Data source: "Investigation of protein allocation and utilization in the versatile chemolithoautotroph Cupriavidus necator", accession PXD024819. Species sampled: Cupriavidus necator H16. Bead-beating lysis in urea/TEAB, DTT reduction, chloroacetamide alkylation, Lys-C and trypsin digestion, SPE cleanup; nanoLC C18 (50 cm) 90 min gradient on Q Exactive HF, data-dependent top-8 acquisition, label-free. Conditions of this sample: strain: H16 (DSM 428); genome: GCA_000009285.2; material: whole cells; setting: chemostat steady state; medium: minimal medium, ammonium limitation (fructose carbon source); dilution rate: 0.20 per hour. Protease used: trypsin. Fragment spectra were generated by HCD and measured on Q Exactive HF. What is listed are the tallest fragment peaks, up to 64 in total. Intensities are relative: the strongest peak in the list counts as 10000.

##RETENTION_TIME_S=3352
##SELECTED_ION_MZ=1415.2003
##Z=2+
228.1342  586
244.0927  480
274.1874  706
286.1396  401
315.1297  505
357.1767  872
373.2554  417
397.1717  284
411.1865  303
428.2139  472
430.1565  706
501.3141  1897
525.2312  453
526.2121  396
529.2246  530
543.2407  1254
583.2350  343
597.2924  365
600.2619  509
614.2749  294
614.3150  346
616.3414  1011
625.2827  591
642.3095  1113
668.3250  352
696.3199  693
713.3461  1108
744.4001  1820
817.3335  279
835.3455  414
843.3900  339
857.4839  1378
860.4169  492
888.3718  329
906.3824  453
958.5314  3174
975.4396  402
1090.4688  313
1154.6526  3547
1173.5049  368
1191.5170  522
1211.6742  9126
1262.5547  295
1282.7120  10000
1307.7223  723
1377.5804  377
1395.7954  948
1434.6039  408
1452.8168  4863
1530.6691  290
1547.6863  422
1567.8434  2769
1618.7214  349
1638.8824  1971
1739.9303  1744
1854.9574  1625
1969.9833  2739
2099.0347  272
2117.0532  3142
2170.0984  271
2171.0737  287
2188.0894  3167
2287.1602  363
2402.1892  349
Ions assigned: y2 +VR = 274.1874, y3 +V = 373.2554, y4 +Q = 501.3141, y5 +D = 616.3414, y6 +Q = 744.4001, y7 +L = 857.4839, y8 +T = 958.5314, y10 +PV = 1154.6526, y11 +G = 1211.6742, y12 +A = 1282.7120, y13 +I = 1395.7954, y14 +G = 1452.8168, y15 +N(deam) = 1567.8434, y16 +A = 1638.8824, y17 +T = 1739.9303, y18 +D = 1854.9574, y19 +D = 1969.9833, y20 +F = 2117.0532, y21 +A = 2188.0894, y22 +V = 2287.1602, y23 +D = 2402.1892, b2 +LN = 228.1342, b3 +E = 357.1767, b4 +A = 428.2139, b5 +D = 543.2407, b6 +V = 642.3095, b7 +A = 713.3461, b8 +F = 860.4169, b9 +D = 975.4396, b10 +D = 1090.4688, b11 +T = 1191.5170, b12 +A = 1262.5547, b13 +N(deam) = 1377.5804, b14 +G = 1434.6039, b15 +I = 1547.6863, b16 +A = 1618.7214, y20-H2O = 2099.0347, y21-NH3 = 2171.0737, b4-NH3 = 411.1865, b5-H2O = 525.2312, b5-NH3 = 526.2121, b6-NH3 = 625.2827, b7-NH3 = 696.3199, b8-NH3 = 843.3900, b11-H2O = 1173.5049, b15-NH3 = 1530.6691, a6 = 614.3150, internal-NE = 244.0927, internal-ADV = 286.1396, internal-NEA = 315.1297, internal-NEAD = 430.1565
Shortlist:
* LNEADVAFDDTAN(deam)GIAGPVTLQDQVVR (confidence 0.98)
Modified residues: deamidation on N13
Calculated mass: 2828.3828 Da
Explained intensity: 93%
Cleavages seen: 23 of 26
Protein match: Flagellin (fliC, Q0JYN2)
Position in protein: 261-287
Precursor neutral mass: 2828.386 Da